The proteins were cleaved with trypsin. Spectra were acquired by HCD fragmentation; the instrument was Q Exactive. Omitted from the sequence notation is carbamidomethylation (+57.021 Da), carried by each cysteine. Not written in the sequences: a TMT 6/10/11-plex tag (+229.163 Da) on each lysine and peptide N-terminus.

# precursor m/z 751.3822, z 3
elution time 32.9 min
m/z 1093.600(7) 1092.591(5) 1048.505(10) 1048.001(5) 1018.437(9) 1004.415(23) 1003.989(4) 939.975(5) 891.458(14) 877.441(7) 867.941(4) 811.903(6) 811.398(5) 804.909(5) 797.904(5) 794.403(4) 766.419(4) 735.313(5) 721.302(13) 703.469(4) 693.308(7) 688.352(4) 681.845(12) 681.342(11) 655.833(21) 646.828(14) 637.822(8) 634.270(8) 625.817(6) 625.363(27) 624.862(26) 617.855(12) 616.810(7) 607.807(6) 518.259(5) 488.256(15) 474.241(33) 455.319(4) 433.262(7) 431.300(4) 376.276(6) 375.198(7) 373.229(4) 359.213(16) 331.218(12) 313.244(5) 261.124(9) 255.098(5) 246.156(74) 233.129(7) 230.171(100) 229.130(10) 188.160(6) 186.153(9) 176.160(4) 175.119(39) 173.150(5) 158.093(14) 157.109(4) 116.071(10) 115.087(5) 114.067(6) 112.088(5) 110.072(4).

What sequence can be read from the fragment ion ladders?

From precursor m/z 751.3822 and charge 3+, the neutral mass comes to 2251.125 Da.

y series, read from the C-terminus, starting from water plus a proton (19.018):
y1 175.119: +156.101 = R
y2 246.156: +71.037 = A
y3 375.198: +129.042 = E
y4 518.259: +143.061 = E(+14.02)
y6 794.403: +276.144 = a gap that could be L/I + Y
y7 891.458: +97.055 = P
Whole peptide (MH+) minus the last y ion: 1360.67 = a gap (residues unknown)

b ions: N-terminus first, starting mass one proton (1.007):
b1 359.213: +358.206 = E with the terminal +229.16
b2 474.241: +115.028 = D
b3 634.270: +160.029 = C(+57.02)
b4 721.302: +87.032 = S
b? 1004.415: +283.113 = a gap that could be P + W

Given the precursor mass, the b ion at 1004.415 and the y ion at 891.458 break bonds that are 357.27 apart: K(+229.16)

Putting the steps together: EDCS{283.113}KP{276.144}E[Methyl]EAR. This is not a full sequence.

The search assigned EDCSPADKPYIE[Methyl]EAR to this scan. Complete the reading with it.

283.113 = PAD (calculated 283.117)
276.144 = YI (calculated 276.147)
The whole peptide comes to 2251.120 Da, against 2251.125 measured.

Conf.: 85%
Other possibilities: EDCSPADKPYIEE[Methyl]AR	5%
Fragment ions (top candidate):
175.119 → y1+
246.156 → y2+
375.198 → y3+
518.259 → y4+
794.403 → y6+
891.458 → y7+
624.862 → y8++
766.419 → y11++
359.213 → b1+
474.241 → b2+
634.270 → b3+
721.302 → b4+
1004.415 → b7+
681.342 → b8++
811.398 → b10++
867.941 → b11++
1003.989 → b13++
157.109 → y1-H2O+
158.093 → y1-NH3+
229.130 → y2-NH3+
331.218 → a1+
693.308 → a4+
233.129 → PY-CO internal
261.124 → PY internal
455.319 → KP internal
112.088 → imm(R-NH3)
230.171 → whole tag
625.363 → y8++ iso1
681.845 → b8++ iso1
811.903 → b10++ iso1